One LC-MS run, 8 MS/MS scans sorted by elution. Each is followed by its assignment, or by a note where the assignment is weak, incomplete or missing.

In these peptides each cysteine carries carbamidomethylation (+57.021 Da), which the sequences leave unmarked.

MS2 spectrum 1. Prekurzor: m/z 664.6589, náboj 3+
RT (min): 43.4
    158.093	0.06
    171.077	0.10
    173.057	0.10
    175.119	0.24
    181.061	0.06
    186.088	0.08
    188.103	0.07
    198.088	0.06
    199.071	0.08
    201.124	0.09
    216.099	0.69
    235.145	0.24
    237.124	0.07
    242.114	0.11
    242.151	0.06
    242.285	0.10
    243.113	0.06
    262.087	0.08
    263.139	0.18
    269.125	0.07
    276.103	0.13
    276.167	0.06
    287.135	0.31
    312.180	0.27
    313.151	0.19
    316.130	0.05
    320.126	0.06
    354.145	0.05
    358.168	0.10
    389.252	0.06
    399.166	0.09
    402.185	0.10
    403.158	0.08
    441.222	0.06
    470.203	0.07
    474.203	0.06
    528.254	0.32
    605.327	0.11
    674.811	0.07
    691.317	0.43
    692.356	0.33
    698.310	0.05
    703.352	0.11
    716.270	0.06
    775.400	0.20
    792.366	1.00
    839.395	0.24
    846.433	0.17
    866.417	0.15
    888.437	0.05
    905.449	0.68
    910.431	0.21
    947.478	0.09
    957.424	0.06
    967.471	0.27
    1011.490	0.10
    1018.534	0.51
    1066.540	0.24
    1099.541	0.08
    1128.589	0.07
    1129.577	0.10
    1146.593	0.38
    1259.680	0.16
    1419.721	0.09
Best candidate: TNAANTCLQLLTYSEHR
Est. probability: 99%
Assignments:
* 792.37 = y6
* 216.10 = b2
* 905.45 = y7
* 1018.53 = y8
* 691.32 = y5
* 1146.59 = y9
* 528.25 = y4
* 287.14 = b3
* 312.18 = y2
* 175.12 = y1
* 1259.68 = y10
* 402.19 = internal CLQ
* 1129.58 = y9-NH3
* 1419.72 = y11
* 262.09 = internal TC
* 199.07 = b2-NH3
* 186.09 = internal NA
* 269.13 = b3-H2O
* 1128.59 = y9-H2O
* 188.10 = a2
* 242.15 = internal LQ
* 441.22 = y3
* 198.09 = b2-H2O
* 158.09 = y1-NH3
* 716.27 = b7-NH3
* 354.15 = internal SEH

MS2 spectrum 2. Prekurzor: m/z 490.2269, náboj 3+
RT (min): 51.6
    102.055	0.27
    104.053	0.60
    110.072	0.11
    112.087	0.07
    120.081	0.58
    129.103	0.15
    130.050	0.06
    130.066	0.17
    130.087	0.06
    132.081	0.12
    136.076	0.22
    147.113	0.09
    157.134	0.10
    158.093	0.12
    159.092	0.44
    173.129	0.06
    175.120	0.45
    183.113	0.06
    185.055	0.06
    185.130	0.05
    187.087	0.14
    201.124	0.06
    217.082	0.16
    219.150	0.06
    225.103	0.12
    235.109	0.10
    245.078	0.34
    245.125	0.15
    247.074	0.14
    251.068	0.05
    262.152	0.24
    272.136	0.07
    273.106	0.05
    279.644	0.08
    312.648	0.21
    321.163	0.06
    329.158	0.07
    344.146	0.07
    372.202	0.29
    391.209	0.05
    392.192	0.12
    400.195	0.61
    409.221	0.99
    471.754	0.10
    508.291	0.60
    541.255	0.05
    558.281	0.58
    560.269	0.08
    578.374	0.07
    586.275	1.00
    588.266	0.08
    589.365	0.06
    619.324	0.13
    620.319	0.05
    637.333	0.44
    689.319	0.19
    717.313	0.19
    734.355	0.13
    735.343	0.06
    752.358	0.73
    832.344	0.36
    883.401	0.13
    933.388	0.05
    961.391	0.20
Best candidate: RDGAWMDEVFSR
Est. probability: 99%
Assignments:
* 586.28 = b5
* 409.22 = y3
* 752.36 = y6
* 400.20 = b4
* 104.05 = Imm-M
* 508.29 = y4
* 558.28 = a5
* 120.08 = Imm-F
* 175.12 = y1
* 637.33 = y5
* 159.09 = Imm-W
* 832.34 = b7
* 245.08 = internal DE
* 372.20 = a4
* 102.06 = Imm-E
* 262.15 = y2
* 961.39 = b8
* 717.31 = b6
* 689.32 = a6
* 217.08 = internal DE-CO
* 245.13 = y2-NH3
* 247.07 = internal MD
* 883.40 = y7
* 619.32 = y5-H2O
* 734.36 = y6-H2O
* 392.19 = y3-NH3
* 158.09 = y1-NH3
* 235.11 = internal FS
* 112.09 = Imm-R-NH3
* 344.15 = internal DEV
* 272.14 = b2
* 329.16 = b3
* 391.21 = y3-H2O
* 933.39 = a8

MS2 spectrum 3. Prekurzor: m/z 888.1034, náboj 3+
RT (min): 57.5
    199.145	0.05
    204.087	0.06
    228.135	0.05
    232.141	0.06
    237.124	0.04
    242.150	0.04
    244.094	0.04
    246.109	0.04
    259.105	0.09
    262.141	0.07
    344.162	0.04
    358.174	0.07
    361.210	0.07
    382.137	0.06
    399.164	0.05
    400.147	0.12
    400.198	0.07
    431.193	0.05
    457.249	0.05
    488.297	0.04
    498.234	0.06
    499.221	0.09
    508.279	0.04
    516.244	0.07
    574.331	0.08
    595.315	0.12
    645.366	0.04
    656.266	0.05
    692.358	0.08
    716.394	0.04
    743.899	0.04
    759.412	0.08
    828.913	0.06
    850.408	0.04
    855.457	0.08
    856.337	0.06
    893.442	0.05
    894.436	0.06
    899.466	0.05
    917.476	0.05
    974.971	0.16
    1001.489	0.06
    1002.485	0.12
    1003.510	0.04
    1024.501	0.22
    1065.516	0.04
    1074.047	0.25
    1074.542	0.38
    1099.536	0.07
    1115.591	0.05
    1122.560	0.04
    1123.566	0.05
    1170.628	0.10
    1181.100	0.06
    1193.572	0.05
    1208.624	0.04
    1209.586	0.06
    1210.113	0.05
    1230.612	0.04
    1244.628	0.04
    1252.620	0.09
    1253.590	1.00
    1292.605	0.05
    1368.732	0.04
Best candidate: SASGNVVVYEGDRTKEDFISFVDK
Est. probability: 99%
Assignments:
* 1074.54 = y18++ isotope
* 1074.05 = y18++
* 1024.50 = y17++
* 974.97 = y16++
* 400.15 = b5-NH3
* 595.32 = y5
* 259.11 = internal SGN
* 499.22 = b6-NH3
* 1252.62 = y22++
* 855.46 = y7
* 262.14 = y2
* 361.21 = y3
* 358.17 = internal SGNV
* 1099.54 = y9
* 516.24 = b6
* 828.91 = y14++
* 498.23 = b6-H2O
* 399.16 = b5-H2O
* 1123.57 = y19++
* 893.44 = y15++
* 246.11 = b3
* 1065.52 = y18-NH3++
* 508.28 = y4

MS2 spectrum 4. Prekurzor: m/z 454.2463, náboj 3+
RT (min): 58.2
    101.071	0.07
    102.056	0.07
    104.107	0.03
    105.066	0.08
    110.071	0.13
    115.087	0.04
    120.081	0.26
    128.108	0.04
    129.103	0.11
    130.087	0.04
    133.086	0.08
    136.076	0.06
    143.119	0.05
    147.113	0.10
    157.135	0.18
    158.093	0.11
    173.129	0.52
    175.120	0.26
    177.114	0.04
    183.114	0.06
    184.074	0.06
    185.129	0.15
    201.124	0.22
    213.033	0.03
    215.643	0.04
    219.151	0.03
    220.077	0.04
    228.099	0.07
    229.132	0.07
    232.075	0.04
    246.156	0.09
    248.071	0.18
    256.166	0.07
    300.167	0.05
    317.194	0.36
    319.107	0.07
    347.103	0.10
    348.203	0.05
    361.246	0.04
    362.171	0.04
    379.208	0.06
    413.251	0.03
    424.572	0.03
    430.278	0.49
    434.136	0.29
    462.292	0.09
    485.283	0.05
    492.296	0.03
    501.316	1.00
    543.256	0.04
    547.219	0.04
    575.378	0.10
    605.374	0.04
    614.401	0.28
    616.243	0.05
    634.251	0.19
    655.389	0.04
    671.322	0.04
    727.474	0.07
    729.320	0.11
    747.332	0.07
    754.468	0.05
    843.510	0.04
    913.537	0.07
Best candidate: TVSCADILALAAR
Est. probability: 75%
Also possible: TVSCADILAIAAR (20%)
The I/L forms fit the peaks equally well.
Assignments, assuming the first:
* 501.32 = y5
* 173.13 = a2
* 430.28 = y4
* 317.19 = y3
* 434.14 = internal SCAD
* 614.40 = y6
* 175.12 = y1
* 201.12 = b2
* 634.25 = b6
* 248.07 = internal SC
* 157.14 = internal LA-CO
* 185.13 = internal LA
* 158.09 = y1-NH3
* 729.32 = b7-H2O
* 347.10 = internal CAD
* 246.16 = y2
* 747.33 = b7
* 229.13 = y2-NH3
* 256.17 = internal ALA
* 319.11 = internal SCA
* 183.11 = b2-H2O
* 616.24 = b6-H2O
* 300.17 = y3-NH3
* 215.64 = y4++
* 232.08 = internal CA
* 220.08 = internal SC-CO
* 413.25 = y4-NH3

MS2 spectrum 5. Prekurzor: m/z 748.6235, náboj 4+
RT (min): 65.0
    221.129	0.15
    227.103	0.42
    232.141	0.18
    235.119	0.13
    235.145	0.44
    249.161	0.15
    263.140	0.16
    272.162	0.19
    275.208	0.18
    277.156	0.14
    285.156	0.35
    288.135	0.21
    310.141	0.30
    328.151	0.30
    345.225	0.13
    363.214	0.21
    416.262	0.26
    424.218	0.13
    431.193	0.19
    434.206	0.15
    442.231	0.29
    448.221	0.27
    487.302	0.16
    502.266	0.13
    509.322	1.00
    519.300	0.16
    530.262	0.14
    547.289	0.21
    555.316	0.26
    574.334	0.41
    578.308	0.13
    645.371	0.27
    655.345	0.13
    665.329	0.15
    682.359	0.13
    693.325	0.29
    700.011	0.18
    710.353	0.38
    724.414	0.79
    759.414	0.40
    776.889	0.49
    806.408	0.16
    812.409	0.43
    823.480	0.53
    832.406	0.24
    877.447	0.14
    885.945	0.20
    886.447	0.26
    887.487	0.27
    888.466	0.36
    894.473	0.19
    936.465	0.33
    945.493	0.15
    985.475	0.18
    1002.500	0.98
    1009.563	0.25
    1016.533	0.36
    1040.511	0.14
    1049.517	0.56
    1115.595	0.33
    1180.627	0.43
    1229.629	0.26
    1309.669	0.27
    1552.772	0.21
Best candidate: YVNGIYIAPETFAGWEGNWVSQPHKK
Est. probability: 99%
Assignments:
* 509.32 = y4
* 724.41 = y6
* 1049.52 = y18++
* 823.48 = y7
* 776.89 = y13++
* 235.15 = a2
* 812.41 = y14++
* 1180.63 = y10
* 227.10 = internal PE
* 710.35 = b6
* 285.16 = internal NGI
* 936.47 = y16++
* 328.15 = internal PET
* 310.14 = internal PET-H2O
* 693.33 = b6-NH3
* 1309.67 = y11
* 448.22 = internal NGIY
* 886.45 = y15++ isotope
* 1009.56 = y8
* 1552.77 = y13
* 547.29 = b5
* 363.21 = internal PHK
* 885.95 = y15++
* 894.47 = b8
* 275.21 = y2
* 700.01 = y18+++
* 263.14 = b2
* 806.41 = b7-NH3
* 249.16 = internal IY-CO
* 434.21 = b4
* 1040.51 = y18-H2O++
* 277.16 = internal IY
* 530.26 = b5-NH3
* 877.45 = b8-NH3
* 235.12 = internal PH
* 682.36 = a6

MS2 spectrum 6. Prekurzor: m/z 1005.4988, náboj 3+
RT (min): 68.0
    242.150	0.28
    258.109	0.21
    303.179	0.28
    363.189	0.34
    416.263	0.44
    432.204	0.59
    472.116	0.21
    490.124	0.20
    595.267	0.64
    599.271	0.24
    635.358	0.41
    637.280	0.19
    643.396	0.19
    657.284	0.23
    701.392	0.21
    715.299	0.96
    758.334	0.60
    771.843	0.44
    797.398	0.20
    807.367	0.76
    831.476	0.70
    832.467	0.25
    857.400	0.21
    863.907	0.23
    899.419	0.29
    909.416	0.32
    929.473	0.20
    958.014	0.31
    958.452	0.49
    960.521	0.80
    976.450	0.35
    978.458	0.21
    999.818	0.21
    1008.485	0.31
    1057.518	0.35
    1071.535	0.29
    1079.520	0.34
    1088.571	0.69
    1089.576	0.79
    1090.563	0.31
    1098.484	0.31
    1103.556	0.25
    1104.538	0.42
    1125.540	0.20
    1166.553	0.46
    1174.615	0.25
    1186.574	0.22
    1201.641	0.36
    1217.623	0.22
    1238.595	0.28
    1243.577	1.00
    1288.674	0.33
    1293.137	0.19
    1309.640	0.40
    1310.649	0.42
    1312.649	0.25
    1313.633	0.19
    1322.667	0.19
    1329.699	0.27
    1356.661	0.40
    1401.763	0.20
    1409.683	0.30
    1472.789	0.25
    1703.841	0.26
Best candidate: NDQPRHETCYQIALAIKDEVEDLEK
Est. probability: 90%
Assignments:
* 715.30 = b11++
* 807.37 = b13++
* 958.45 = y8-H2O
* 771.84 = b12++
* 1104.54 = y9
* 976.45 = y8
* 1288.67 = y11
* 899.42 = b15++
* 1472.79 = y13
* 863.91 = b14++
* 1217.62 = y10
* 999.82 = prec-NH3+++
* 1125.54 = y19-NH3++
* 1401.76 = y12
* 1313.63 = b22++

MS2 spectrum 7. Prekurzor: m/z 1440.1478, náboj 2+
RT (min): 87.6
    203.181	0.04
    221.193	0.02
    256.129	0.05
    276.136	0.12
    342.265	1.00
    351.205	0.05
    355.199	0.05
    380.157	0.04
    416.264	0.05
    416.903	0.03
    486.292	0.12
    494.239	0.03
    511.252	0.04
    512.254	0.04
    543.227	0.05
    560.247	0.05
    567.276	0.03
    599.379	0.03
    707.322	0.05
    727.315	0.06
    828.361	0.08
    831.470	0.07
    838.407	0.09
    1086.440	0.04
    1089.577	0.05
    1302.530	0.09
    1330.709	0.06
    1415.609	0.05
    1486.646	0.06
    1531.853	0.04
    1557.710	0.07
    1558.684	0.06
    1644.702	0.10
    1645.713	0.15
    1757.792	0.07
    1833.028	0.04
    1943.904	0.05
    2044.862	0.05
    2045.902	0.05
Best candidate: FQMSNVQTWLSAALTDEETCTDGFK
Est. probability: 99%
Assignments:
* 1645.71 = y15 isotope
* 276.14 = b2
* 1644.70 = y15
* 1302.53 = y11
* 828.36 = y7
* 1757.79 = y16
* 1557.71 = y14
* 1486.65 = y13
* 727.32 = y6
* 1943.90 = y17
* 351.21 = y3
* 707.32 = b6
* 1415.61 = y12
* 1086.44 = y9
* 567.28 = y5

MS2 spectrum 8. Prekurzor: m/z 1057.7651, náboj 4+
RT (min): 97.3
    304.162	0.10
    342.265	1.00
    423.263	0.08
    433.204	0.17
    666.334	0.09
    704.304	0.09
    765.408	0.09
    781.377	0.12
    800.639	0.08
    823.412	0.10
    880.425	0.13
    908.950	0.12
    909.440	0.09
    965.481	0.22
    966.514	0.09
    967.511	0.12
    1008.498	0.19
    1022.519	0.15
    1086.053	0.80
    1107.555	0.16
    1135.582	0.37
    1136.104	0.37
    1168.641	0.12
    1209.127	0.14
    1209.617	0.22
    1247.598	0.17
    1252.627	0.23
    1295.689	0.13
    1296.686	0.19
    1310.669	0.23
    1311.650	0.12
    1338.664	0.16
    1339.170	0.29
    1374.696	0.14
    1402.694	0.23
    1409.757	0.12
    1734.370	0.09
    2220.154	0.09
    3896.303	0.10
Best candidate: GAVDPFHVNAVDTTGAGDSFVGALLNQIVDDRSVLEDEER
Est. probability: 90%
Assignments:
* 1086.05 = y19++
* 1135.58 = y20++
* 1339.17 = y24++ isotope
* 1252.63 = y22++
* 1402.69 = y26++
* 965.48 = y16++
* 1008.50 = b10
* 433.20 = y3
* 1247.60 = y10
* 1107.56 = b11
* 1338.66 = y24++
* 1209.13 = y21++
* 908.95 = y15++
* 823.41 = b8
* 304.16 = y2
* 666.33 = internal PFHVNA

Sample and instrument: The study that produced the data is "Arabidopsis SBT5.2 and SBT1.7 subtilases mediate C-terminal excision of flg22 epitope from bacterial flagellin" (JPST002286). The study sought Arabidopsis apoplastic proteases that cleave bacterial flagellin at the C-terminus of the flg22 epitope. Proteins secreted into submerged culture medium were separated by native two-dimensional electrophoresis, active gel pieces were found with a fluorescence-quenching substrate and identified by in-gel digestion proteomics. Flagellin digests made with medium from wild-type and subtilase mutant plants were compared, and the leaf apoplast proteome was compared with the submerged culture medium proteome. Conditions of this sample: organism: Arabidopsis thaliana; strain: Columbia; material: submerged culture medium; genotype: wild type; medium: B5 liquid medium with 1% sucrose; extract: Lys-C/trypsin digest. Digestion: trypsin. These are HCD spectra acquired on Q Exactive.